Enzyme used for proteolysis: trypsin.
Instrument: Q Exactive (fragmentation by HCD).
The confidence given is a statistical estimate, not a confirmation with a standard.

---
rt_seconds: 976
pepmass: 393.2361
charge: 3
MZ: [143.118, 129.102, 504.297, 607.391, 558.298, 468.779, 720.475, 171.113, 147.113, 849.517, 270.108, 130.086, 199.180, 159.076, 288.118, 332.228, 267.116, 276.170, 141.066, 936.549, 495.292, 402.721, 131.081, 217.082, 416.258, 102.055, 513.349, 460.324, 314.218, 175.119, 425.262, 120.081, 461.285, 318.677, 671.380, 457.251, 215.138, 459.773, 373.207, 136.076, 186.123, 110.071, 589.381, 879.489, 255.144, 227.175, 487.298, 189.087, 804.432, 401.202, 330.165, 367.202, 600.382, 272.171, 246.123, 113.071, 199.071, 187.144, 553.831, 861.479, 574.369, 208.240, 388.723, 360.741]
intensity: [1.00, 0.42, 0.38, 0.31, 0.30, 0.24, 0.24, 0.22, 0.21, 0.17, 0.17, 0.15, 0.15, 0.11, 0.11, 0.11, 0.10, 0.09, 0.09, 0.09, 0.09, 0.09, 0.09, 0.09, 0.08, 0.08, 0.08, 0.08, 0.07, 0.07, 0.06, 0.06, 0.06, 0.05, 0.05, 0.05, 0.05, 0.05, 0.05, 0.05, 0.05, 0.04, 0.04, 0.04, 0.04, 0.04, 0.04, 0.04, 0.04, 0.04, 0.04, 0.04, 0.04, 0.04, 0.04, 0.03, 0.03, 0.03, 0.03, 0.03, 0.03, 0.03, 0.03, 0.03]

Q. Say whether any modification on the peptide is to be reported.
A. No, none.

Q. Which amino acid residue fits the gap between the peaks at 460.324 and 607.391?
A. They sit 147.067 apart, and that matches phenylalanine (F) (residue mass 147.068).

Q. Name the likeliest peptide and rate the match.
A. AVASEIFKGKK (99%)

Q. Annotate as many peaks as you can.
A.
102.06 → imm(E)
120.08 → imm(F)
129.10 → y1-18
130.09 → y1-17
131.08 → internal AS-28
141.07 → internal AS-18
143.12 → a2
147.11 → y1
159.08 → internal AS
171.11 → b2
186.12 → internal KG
189.09 → internal SE-28
199.07 → internal SE-18
217.08 → internal SE
270.11 → internal ASE-18
276.17 → internal FK
288.12 → internal ASE
314.22 → y3-18
330.17 → internal SEI
332.23 → y3
360.74 → y6^2+
401.20 → internal ASEI
416.26 → y7-18^2+
425.26 → y7^2+
459.77 → y8-18^2+
460.32 → y4
461.29 → internal FKGK
468.78 → y8^2+
495.29 → y9-18^2+
504.30 → y9^2+
553.83 → y10^2+
607.39 → y5
720.48 → y6
849.52 → y7
936.55 → y8

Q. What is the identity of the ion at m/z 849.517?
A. That's y7 at m/z 849.517, in other words the last 7 residues (EIFKGKK), charge 1+.

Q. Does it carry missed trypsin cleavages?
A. Cleavage did not occur after K8 and K10; the total is 2.

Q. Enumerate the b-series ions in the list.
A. b2.

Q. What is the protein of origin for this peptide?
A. Unconventional myosin-Ic (MYO1C, O00159), residues 875 to 885.